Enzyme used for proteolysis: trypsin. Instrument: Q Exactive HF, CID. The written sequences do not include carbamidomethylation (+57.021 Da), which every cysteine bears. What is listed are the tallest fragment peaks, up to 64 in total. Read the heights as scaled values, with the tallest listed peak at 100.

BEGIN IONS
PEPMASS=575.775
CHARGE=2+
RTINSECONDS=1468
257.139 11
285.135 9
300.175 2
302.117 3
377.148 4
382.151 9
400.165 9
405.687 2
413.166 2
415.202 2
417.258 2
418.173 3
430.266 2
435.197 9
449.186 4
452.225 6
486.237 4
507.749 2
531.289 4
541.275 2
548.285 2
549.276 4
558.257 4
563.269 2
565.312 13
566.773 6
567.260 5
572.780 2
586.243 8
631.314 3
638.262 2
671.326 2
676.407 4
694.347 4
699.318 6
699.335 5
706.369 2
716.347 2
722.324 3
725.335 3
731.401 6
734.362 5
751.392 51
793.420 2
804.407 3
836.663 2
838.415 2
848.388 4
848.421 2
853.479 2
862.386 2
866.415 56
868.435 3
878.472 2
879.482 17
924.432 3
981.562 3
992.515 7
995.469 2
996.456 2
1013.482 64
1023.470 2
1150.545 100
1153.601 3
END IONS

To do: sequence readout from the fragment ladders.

With m/z 575.775 and charge 2+, the precursor has a neutral mass of 1149.535 Da.

y ions: C-terminus first, starting mass water plus a proton (19.018):
y? 452.225: +433.207 = a gap of unknown composition
y? 565.312: +113.087 = L/I
y? 751.392: +186.080 = W
y? 866.415: +115.023 = D
y? 1013.482: +147.067 = F
From: last y ion; to: whole peptide (MH+); difference: 137.06 = H

Take a proton (1.007) as the start and read the b series from the N-terminus:
b2 285.135: +284.128 = a gap, perhaps F + H
b3 400.165: +115.030 = D
b4 586.243: +186.078 = W
b5 699.318: +113.075 = L/I
b6 862.386: +163.068 = Y
From the last b ion to the whole peptide (MH+ - H2O): 270.15 = a gap, perhaps N + R

These singly charged ions give only part of the sequence: HFDWLY(270.15 Da). L = Leu or Ile.

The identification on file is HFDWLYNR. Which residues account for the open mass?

270.15 = NR (calculated 270.144)
The peptide's calculated mass is 1149.536 Da.

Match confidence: secure, 99%
Fragment annotation:
* 1150.545 = precursor
* 1013.482 = y(7)
* 866.415 = y(6)
* 751.392 = y(5)
* 565.312 = y(4)
* 257.139 = a(2)
* 285.135 = b(2)
* 382.151 = b(3)-H2O
* 435.197 = y(3)-NH3
* 400.165 = b(3)
* 586.243 = b(4)
* 452.225 = y(3)
* 699.318 = b(5)
* 566.773 = precursor-H2O(2+)
* 734.362 = y(5)-NH3
* 567.260 = precursor-NH3(2+)
* 548.285 = y(4)-NH3
* 995.469 = y(7)-H2O
* 848.421 = y(6)-H2O
* 996.456 = y(7)-NH3
* 862.386 = b(6)
* 671.326 = a(5)